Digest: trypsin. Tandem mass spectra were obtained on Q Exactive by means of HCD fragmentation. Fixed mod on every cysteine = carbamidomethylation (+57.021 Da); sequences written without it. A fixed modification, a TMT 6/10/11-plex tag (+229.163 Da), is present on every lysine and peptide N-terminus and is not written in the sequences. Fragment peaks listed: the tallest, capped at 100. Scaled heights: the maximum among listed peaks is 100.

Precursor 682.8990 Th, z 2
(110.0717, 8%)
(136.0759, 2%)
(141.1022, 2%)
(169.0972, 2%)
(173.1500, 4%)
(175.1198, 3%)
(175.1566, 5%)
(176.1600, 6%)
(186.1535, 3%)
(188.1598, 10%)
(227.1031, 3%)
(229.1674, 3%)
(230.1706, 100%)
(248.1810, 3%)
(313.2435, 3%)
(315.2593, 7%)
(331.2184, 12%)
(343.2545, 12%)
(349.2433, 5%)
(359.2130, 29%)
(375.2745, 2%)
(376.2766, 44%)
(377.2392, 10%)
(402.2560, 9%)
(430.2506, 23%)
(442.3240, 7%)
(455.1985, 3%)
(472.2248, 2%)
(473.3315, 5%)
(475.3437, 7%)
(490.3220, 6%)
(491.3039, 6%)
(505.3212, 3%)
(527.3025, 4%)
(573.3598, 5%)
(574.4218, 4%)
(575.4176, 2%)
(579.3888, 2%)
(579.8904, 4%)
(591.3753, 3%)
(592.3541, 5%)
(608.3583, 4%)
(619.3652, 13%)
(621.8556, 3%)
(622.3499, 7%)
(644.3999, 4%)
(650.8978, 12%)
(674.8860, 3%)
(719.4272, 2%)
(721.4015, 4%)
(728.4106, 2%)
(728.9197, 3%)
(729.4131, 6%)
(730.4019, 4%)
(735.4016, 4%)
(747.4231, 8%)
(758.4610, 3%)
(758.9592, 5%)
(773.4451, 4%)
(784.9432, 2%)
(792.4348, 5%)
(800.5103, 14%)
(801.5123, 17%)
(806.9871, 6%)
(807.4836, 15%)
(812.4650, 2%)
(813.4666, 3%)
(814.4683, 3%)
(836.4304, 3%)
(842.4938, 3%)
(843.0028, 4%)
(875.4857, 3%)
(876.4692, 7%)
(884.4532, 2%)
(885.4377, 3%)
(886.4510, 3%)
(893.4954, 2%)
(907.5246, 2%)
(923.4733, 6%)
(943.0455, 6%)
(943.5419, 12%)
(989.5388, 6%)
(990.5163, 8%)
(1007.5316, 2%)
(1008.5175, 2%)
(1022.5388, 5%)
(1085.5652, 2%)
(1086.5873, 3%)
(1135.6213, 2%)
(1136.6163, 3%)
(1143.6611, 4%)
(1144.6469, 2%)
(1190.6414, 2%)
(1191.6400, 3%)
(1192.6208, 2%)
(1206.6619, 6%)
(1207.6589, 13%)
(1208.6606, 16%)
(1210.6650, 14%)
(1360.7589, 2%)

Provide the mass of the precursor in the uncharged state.
1363.783 Da, the result of (m/z minus 1.00728) times 2.

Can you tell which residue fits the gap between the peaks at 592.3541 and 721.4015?
Gap: 129.0474 | Match: glutamate (E) | Residue mass: 129.0426

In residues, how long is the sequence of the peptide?
Residue count: 8.

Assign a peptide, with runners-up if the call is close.
LVMAESEK 99%

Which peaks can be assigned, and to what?
230.1706 intact tag; 376.2766 y1; 343.2545 b1; 315.2593 a1; 442.3240 b2; 923.4733 y6; 592.3541 y3; 792.4348 y5; 573.3598 b3; 1022.5388 y7; 644.3999 b4; 721.4015 y4; 773.4451 b5; 505.3212 y2

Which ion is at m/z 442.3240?
Ion: b2. m/z: 442.3240. Corresponds to the first 2 residues (LV), charge 1+.

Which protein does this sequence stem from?
Nuclear mitotic apparatus protein 1 (NUMA1, Q14980), residues 1254 to 1261.